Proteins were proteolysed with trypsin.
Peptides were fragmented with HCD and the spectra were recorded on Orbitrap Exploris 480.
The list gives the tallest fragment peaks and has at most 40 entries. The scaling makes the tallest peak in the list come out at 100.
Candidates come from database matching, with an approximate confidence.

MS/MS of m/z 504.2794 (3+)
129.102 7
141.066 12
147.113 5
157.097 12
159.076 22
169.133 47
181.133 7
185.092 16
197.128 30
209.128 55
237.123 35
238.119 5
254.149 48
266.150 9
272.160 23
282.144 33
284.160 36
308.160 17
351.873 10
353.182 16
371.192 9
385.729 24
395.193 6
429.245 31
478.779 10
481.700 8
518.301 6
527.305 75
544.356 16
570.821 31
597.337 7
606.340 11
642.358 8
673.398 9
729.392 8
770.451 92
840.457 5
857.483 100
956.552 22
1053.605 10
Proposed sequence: E(+57.02)LASPVSPELRQK
P(correct): 30%
Could also be: (+57.02)-ELASPVSPELRQK, 30%
The fragments leave the site open.
Ion assignments (top candidate):
| m/z | ion |
|---|---|
| 129.102 | y(1)-H2O |
| 147.113 | y(1) |
| 157.097 | internal SP-CO |
| 159.076 | a(1) |
| 169.133 | internal PV-CO |
| 185.092 | internal SP |
| 197.128 | internal PV |
| 266.150 | internal SPV-H2O |
| 272.160 | a(2) |
| 282.144 | b(2)-H2O |
| 284.160 | internal SPV |
| 353.182 | b(3)-H2O |
| 371.192 | b(3) |
| 385.729 | y(6)^2+ |
| 429.245 | y(7)^2+ |
| 478.779 | y(8)^2+ |
| 518.301 | y(9)-H2O^2+ |
| 527.305 | y(9)^2+ |
| 544.356 | y(4) |
| 570.821 | y(10)^2+ |
| 597.337 | y(11)-H2O^2+ |
| 606.340 | y(11)^2+ |
| 673.398 | y(5) |
| 770.451 | y(6) |
| 840.457 | y(7)-NH3 |
| 857.483 | y(7) |
| 956.552 | y(8) |
| 1053.605 | y(9) |